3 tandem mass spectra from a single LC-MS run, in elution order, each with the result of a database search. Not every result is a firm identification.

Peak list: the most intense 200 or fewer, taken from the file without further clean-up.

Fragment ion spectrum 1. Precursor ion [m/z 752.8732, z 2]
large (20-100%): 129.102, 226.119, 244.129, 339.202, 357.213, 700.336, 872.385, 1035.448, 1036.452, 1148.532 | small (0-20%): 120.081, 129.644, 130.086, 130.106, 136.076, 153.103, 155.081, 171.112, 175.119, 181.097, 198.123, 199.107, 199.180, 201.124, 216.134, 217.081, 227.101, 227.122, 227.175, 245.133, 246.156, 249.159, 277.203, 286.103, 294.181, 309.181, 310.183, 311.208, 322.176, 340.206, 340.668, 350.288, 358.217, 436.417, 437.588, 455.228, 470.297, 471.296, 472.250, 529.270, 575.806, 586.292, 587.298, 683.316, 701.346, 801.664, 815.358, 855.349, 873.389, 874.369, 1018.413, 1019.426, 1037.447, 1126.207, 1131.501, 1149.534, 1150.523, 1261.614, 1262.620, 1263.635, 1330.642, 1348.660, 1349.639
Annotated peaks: 175.119 [y1+ +R], 246.156 [y2+ +A], 472.250 [y4+ +PE], 529.270 [y5+ +G], 586.292 [y6+ +G], 700.336 [y7+ +N], 815.358 [y8+ +D], 872.385 [y9+ +G], 1035.448 [y10+ +Y], 1148.532 [y11+ +L], 1261.614 [y12+ +L], 244.129 [b2+ +(cam)-VS], 357.213 [b3+ +L], 470.297 [b4+ +L], 455.228 [y4-NH3+], 683.316 [y7-NH3+], 1018.413 [y10-NH3+], 1131.501 [y11-NH3+], 226.119 [b2-H2O+], 339.202 [b3-H2O+], 129.102 [a1+], 216.134 [a2+], 155.081 [int GP], 199.107 [int PE-CO], 199.180 [int LL-CO], 201.124 [int SL], 227.101 [int PE], 227.175 [int LL], 136.076 [Y immonium], 130.106 [a1+ isotope], 227.122 [b2-H2O+ isotope], 245.133 [b2+ isotope], 340.206 [b3-H2O+ isotope], 358.217 [b3+ isotope], 471.296 [b4+ isotope], 587.298 [y6+ isotope], 701.346 [y7+ isotope], 873.389 [y9+ isotope], 1036.452 [y10+ isotope], 1037.447 [y10+ 2nd isotope], 1149.534 [y11+ isotope], 1262.620 [y12+ isotope]
Suggested sequence: (cam)-VSLLYGDNGGPEAR, probability 0.75

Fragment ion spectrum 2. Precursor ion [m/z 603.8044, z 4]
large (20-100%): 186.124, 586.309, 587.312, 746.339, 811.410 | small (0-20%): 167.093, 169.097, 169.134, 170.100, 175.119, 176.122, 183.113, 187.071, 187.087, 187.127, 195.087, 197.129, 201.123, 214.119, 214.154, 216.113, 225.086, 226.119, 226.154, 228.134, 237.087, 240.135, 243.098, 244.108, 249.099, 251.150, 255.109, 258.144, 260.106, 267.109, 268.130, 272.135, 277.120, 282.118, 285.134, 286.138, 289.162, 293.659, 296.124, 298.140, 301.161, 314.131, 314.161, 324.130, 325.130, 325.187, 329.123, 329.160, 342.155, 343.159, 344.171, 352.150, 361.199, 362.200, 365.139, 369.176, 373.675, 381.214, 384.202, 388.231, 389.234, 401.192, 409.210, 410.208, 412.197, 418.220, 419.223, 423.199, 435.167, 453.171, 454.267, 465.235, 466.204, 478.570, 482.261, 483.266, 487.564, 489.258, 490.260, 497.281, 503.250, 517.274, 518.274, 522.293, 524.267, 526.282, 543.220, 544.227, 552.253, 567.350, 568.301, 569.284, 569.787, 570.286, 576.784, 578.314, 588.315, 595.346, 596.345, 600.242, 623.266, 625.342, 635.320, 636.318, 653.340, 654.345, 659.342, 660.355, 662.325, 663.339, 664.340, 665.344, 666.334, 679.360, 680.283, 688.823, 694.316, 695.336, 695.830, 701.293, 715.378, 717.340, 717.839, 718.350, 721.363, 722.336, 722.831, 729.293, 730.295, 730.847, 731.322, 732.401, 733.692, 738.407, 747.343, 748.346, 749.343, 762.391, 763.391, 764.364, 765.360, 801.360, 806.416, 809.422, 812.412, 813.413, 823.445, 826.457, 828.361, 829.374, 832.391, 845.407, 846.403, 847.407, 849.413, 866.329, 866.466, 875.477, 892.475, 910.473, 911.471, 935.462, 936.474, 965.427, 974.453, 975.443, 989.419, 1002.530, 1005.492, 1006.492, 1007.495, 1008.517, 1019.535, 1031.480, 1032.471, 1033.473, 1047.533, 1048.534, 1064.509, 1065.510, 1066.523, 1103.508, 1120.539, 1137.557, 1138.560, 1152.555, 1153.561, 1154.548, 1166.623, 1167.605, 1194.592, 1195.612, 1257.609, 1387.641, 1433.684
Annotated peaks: 175.119 [y1+ +R], 289.162 [y2+ +N], 388.231 [y3+ +V], 517.274 [y4+ +E], 664.340 [y5+ +F], 811.410 [y6+ +F], 1005.492 [y7+ +H(cam)], 503.250 [y7++], 1152.555 [y8+ +F], 576.784 [y8++], 688.823 [y10++ +SH], 1433.684 [y11+ +G], 717.340 [y11++], 214.119 [b2+ +NV], 272.135 [y2-NH3+], 721.363 [b7-NH3+], 1019.535 [b10-NH3+], 186.124 [a2+], 240.135 [int IGS-H2O], 258.144 [int IGS], 282.118 [int GSH], 325.187 [int PVQ], 329.160 [int GDR], 343.159 [int EVN], 176.122 [y1+ isotope], 187.127 [a2+ isotope], 389.234 [y3+ isotope], 518.274 [y4+ isotope], 665.344 [y5+ isotope], 717.839 [y11++ isotope], 812.412 [y6+ isotope], 813.413 [y6+ 2nd isotope], 1006.492 [y7+ isotope], 1007.495 [y7+ 2nd isotope], 1153.561 [y8+ isotope]
Suggested sequence: NVGDRPVQIGSHFH(cam)FFEVNR, probability 0.40

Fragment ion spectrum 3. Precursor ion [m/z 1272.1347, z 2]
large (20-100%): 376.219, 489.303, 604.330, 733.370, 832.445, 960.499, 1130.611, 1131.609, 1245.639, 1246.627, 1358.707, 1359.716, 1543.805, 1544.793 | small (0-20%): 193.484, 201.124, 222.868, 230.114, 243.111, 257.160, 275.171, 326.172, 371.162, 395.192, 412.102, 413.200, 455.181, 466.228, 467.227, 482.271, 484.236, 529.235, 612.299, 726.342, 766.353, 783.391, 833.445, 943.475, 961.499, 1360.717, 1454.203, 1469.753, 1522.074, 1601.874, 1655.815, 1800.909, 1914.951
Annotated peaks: 275.171 [y2+ +QK], 376.219 [y3+ +T], 489.303 [y4+ +L], 604.330 [y5+ +D], 733.370 [y6+ +E], 832.445 [y7+ +V], 960.499 [y8+ +Q], 1130.611 [y10+ +GL], 1245.639 [y11+ +N(deam)], 1358.707 [y12+ +L], 1543.805 [y14+ +GQ], 257.160 [y2-H2O+], 943.475 [y8-NH3+], 1469.753 [y13-NH3+], 326.172 [b3-H2O+], 413.200 [b4-H2O+], 484.236 [b5-H2O+], 612.299 [b6-H2O+], 726.342 [b7-H2O+], 201.124 [int IS], 230.114 [int TQ], 243.111 [int QN], 833.445 [y7+ isotope], 961.499 [y8+ isotope], 1131.609 [y10+ isotope], 1359.716 [y12+ isotope], 1360.717 [y12+ 2nd isotope]
Suggested sequence: ETISAQNGAQGQLN(deam)GLQVEDLTQK, probability 0.90
Chemical formula: C105H175N31O42; Precursor mass error: +1.5 ppm; Share of listed intensity explained: 74%; Bonds covered: 11 of 23

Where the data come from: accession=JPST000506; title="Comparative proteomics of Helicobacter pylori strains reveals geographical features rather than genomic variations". The peptides come from proteins digested with trypsin.